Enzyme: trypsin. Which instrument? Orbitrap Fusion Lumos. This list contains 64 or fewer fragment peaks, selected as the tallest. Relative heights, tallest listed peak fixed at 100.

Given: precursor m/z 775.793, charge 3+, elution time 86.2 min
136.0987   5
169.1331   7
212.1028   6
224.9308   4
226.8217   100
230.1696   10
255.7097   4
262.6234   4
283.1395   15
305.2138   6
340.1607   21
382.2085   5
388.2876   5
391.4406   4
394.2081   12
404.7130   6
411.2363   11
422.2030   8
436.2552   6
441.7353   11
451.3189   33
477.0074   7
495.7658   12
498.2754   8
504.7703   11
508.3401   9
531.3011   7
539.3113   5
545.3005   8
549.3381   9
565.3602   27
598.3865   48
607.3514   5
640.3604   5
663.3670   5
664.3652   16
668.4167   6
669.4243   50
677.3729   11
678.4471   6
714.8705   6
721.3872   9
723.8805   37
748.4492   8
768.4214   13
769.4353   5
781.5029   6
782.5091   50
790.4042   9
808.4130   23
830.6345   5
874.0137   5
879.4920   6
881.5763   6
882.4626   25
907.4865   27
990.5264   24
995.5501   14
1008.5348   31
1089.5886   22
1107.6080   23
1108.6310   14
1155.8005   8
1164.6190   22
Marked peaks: y1 +K[+304.2071] 451.3189 | y2 +G 508.3401 | y3 +G 565.3602 | y4 +L 678.4471 | b2 +[+304.2071]-YA 539.3113 | b3 +T 640.3604 | b4 +Q 768.4214 | b5 +N 882.4626 | b6 +I 995.5501 | b7 +I 1108.6310 | intact tag 305.2138
Best hit: [+304.2071]-YATQNIIPVTLELGGK[+304.2071] 99%
PTMs: a TMTpro tag on the N-terminus and a TMTpro tag on K16 | Elemental formula: C94[13C]14H179N21[15N]4O30 | Theoretical neutral mass: 2324.3601 Da | Intensity explained: 17% | Residues whose order the peaks leave open: Y1-A2, P8-E12